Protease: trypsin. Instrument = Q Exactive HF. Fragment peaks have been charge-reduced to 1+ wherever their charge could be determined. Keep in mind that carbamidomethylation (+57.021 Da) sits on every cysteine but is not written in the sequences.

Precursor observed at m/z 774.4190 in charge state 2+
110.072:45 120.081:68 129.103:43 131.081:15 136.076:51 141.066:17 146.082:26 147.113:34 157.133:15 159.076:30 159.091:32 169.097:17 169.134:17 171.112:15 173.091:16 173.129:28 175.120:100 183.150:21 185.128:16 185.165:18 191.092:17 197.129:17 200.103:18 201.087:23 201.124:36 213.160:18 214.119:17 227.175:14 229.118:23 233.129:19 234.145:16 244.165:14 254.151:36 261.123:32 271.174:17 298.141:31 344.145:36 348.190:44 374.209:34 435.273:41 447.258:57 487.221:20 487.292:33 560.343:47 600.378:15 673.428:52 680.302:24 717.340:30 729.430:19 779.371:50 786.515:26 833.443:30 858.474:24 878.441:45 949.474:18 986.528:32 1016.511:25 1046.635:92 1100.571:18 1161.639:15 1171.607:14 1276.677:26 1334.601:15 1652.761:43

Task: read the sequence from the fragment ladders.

Neutral precursor mass: 1546.823 Da, from m/z 774.4190 at charge 2+.

y series, read from the C-terminus, beginning at water plus a proton (19.018):
y1 147.113: +128.095 = K
y2 234.145: +87.032 = S
y3 348.190: +114.045 = N
y4 447.258: +99.068 = V
y5 560.343: +113.085 = L/I
y6 673.428: +113.085 = L/I
y7 786.515: +113.087 = L/I
y9 1046.635: +260.120 = a mass that would fit L/I + M(+15.99), or P + Y
y11 1276.677: +230.042 = a gap consistent with D + D
Taking the last y ion from MH+ leaves 271.15 = a gap that this step does not resolve

The steps fix <271.15><230.042><260.120>LLLVNSK, where a mass stands for residues that they leave open. Any L could be I.

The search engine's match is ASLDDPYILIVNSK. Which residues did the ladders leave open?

271.15 Da is ASL, whose residues add up to 271.153.
230.042 Da is DD, whose residues add up to 230.054.
260.120 Da is PY, whose residues add up to 260.116.
Its calculated mass is 1546.824 Da, and the precursor gives 1546.823.

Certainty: near certain
Annotated peaks:
129.103: y1-H2O
131.081: a2
136.076: immonium Y
141.066: b2-H2O
147.113: y1
159.076: b2
234.145: y2
244.165: a3
254.151: b3-H2O
344.145: internal LDD
348.190: y3
374.209: internal PYI
447.258: y4
487.292: internal PYIL
560.343: y5
600.378: internal PYILI
673.428: y6
786.515: y7
1046.635: y9
1161.639: y10
1276.677: y11